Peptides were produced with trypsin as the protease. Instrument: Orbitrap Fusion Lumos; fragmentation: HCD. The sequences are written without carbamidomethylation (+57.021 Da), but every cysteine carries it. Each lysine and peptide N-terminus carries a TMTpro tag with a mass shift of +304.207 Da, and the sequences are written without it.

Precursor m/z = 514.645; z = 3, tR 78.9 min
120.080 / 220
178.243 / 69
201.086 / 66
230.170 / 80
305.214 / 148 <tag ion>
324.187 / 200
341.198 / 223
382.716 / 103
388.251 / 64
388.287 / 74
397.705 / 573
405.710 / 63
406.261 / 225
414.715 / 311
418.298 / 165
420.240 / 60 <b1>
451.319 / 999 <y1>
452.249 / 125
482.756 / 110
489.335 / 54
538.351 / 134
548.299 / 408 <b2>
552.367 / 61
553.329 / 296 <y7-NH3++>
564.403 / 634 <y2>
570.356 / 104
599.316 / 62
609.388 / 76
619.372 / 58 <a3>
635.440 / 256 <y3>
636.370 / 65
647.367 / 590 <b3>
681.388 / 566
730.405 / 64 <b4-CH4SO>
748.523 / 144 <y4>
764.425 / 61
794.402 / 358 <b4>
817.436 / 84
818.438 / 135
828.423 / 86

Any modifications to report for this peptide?
Yes, as follows: oxidation on M4.

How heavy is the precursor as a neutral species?
1540.913 Da, which is the difference m/z − 1.00728 multiplied by 3.

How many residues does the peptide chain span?
Length: 8 residues.

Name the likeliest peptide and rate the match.
DQVM(+15.99)LALK
Assignment confidence: 0.99
Alternative assignments: nothing close

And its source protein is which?
Thyroid receptor-interacting protein 11 (TRIP11, Q15643), residues 1547 to 1554.

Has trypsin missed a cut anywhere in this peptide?
It has none.